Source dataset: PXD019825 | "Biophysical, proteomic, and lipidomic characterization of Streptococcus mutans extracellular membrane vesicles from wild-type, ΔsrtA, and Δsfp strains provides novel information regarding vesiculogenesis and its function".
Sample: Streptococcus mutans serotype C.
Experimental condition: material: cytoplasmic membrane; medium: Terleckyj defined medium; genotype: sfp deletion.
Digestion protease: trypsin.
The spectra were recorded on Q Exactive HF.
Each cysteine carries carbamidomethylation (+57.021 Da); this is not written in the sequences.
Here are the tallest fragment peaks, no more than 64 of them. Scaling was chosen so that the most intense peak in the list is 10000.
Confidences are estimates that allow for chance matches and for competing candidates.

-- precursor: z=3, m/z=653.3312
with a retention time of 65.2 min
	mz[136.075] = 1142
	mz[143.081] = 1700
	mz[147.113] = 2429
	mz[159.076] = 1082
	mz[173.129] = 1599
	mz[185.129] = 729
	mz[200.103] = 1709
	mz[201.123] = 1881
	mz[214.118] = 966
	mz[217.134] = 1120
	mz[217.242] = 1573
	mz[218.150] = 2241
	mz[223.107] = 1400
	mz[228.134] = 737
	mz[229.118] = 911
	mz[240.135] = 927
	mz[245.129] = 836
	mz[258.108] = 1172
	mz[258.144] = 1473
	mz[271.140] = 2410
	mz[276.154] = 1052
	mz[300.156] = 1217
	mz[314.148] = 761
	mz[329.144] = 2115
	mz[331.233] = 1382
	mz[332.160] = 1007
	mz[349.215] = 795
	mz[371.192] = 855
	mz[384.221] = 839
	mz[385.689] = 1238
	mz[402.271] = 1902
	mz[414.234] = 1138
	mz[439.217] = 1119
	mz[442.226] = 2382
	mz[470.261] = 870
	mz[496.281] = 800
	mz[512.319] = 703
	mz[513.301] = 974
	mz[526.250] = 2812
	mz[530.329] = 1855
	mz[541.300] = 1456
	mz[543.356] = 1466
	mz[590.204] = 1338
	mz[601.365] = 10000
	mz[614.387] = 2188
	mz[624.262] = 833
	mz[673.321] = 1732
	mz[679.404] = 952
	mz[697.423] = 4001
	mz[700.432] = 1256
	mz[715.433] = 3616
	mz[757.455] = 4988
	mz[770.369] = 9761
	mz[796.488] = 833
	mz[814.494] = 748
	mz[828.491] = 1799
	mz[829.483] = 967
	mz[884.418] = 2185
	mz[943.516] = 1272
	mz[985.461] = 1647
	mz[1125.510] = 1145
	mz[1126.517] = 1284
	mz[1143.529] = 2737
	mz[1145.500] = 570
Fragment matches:
ion	m/z
y1	147.113
y2	218.150
y3	331.233
y4	402.271
y5	530.329
y6	601.365
y7	700.432
y8	757.455
y9	828.491
y10	943.516
b2	143.081
b3	214.118
b4	329.144
b5	442.226
b6	541.300
y2-NH3	201.123
y5-NH3	513.301
a5	414.234
int. AGV	228.134
int. VTG-H2O	240.135
int. AAD	258.108
int. VTG	258.144
int. AQA	271.140
int. ADL	300.156
int. AADL	371.192
int. AQAI	384.221
Call: AAADLVTGSNDDAGVAQAIAK
Est. probability: 99%
Molecular formula: C81H136N24O32; Precursor error: -1.8 ppm; Backbone bonds with an ion: 15 of 20; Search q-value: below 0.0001; Taxon: Streptococcus mutans; Precursor neutral mass: 1956.972 Da
Further peaks fit a co-eluting peptide: KTVTLATVGTTNPFSYEK, charge 3, m/z 653.01; its peaks: y2 276.154, y3 439.217, y4 526.250, b6 614.387, y5 673.321, b7 715.433, y6 770.369, y7 884.418, y8 985.461, y10 1143.529